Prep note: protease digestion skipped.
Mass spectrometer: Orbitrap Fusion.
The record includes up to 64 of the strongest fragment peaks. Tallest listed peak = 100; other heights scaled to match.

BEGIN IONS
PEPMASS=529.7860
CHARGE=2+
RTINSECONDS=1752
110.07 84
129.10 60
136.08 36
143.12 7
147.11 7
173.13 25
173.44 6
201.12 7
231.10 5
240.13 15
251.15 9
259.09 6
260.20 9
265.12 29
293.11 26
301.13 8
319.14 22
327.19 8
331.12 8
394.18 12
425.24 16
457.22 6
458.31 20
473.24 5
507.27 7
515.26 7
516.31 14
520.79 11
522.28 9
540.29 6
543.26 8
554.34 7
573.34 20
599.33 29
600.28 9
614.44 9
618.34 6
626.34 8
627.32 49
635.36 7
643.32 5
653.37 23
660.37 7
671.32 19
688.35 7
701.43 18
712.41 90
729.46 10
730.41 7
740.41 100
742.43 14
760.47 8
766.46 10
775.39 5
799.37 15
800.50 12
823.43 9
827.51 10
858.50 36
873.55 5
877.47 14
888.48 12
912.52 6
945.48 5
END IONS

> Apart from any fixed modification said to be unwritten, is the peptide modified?
No, there is none to report.

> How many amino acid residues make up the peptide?
Number of residues: 9.

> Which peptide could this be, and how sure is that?
YEIHGAQKI (confidence 99%)

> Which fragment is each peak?
H immonium = 110.07; Y immonium = 136.08; y2 = 260.20; a2 = 265.12; b2 = 293.11; y6++ = 327.19; HGAQ internal = 394.18; a4 = 515.26; y5 = 516.31; b4 = 543.26; b5 = 600.28; a6 = 643.32; y6 = 653.37; b6 = 671.32; y7 = 766.46; b7 = 799.37

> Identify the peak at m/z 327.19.
The signal at m/z 327.19 is annotated y6++: the last 6 residues (HGAQKI), charge 2+.

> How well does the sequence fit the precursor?
Calculation gives m/z 529.7851, hence an error of +1.7 ppm.

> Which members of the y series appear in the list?
y2, y5, y6 and y7.